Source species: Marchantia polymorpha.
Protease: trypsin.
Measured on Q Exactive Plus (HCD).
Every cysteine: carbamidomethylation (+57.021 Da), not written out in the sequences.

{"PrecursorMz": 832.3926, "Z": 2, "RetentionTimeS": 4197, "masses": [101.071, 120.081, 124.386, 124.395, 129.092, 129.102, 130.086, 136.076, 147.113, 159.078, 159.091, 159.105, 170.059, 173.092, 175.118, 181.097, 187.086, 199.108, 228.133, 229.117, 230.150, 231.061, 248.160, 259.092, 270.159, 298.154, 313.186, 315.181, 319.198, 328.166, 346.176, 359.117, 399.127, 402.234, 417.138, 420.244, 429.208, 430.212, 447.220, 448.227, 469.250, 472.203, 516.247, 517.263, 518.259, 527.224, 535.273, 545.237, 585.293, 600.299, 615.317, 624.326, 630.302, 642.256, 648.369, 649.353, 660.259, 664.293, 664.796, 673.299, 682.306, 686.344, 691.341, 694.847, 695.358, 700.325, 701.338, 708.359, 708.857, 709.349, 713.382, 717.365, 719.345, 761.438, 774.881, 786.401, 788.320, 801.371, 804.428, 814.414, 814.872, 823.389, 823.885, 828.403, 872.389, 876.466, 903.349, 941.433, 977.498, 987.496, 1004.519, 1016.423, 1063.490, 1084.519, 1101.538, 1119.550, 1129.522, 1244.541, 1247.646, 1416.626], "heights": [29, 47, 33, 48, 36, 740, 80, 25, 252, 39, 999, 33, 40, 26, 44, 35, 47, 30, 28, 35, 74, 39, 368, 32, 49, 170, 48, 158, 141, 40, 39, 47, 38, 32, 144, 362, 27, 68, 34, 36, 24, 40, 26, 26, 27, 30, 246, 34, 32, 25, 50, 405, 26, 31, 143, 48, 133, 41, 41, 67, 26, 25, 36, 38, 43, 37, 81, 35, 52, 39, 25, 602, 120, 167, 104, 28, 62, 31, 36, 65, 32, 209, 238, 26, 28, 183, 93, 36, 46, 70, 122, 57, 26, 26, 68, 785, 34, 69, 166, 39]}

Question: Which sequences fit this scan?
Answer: {"DDWKDQDLLDTATK": "99%"}

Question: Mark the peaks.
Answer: 159.091 immonium W, 1119.550 y_10+, 129.102 y_1-H2O+, 717.365 y_12++, 624.326 y_11++, 248.160 y_2+, 420.244 y_4+, 147.113 y_1+, 535.273 y_5+, 823.885 p-NH3++, 823.389 p-H2O++, 876.466 y_8+, 761.438 y_7+, 1247.646 y_11+, 315.181 WK internal, 417.138 b_3+, 319.198 y_3+, 660.259 b_5+, 1004.519 y_9+, 774.881 y_13++, 903.349 b_7+, 130.086 y_1-NH3+, 230.150 y_2-H2O+, 987.496 y_9-NH3+, 1244.541 b_10+, 1101.538 y_10-H2O+, 673.299 b_11++, 788.320 b_6+, 1016.423 b_8+, 708.857 y_12-NH3++, 615.317 y_11-H2O++, 359.117 DQD internal, 664.796 b_11-H2O++ 13C, 664.293 b_11-H2O++, 472.203 DQDL internal, 231.061 b_2+, 1416.626 b_12+, 399.127 b_3-H2O+, 229.117 DL internal, 708.359 y_12-H2O++, 1129.522 b_9+, 545.237 b_4+, 402.234 y_4-H2O+, 642.256 b_5-H2O+, 527.224 b_4-H2O+, 101.071 immonium Q, 517.263 y_5-H2O+, 173.092 TA internal

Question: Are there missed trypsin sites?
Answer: 1 missed, following K4.

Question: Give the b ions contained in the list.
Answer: b2, b3, b4, b5, b6, b7, b8, b9, b10, b11 and b12.